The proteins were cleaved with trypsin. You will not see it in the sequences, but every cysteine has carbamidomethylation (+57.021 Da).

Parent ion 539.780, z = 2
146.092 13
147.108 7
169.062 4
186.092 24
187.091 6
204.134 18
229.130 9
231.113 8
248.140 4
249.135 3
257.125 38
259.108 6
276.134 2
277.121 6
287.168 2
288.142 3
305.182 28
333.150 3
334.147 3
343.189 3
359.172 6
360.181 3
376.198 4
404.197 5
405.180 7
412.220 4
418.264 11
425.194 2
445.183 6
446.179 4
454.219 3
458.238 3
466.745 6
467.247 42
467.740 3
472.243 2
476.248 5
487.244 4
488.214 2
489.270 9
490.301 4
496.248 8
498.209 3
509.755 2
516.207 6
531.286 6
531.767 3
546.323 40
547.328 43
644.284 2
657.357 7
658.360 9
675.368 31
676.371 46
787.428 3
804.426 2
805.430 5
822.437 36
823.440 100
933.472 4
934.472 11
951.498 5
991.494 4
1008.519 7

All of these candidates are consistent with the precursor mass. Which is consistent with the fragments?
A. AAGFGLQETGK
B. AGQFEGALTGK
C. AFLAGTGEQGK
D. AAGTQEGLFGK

Choice B, AGQFEGALTGK. b and y ion matches: 4 for A, 8 for B, 1 for C and 1 for D.

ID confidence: 99%
Identified fragments:
y2: 204.134
y3: 305.182
y4: 418.264
y6: 546.323
y7: 675.368
y8: 822.437
b3: 257.125
b4: 404.197
y3-H2O: 287.168
y7-H2O: 657.357
y8-H2O: 804.426
y9-NH3: 933.472
y9-H2O²⁺: 466.745
b5-NH3: 516.207
a3: 229.130
a4: 376.198
int QFE: 405.180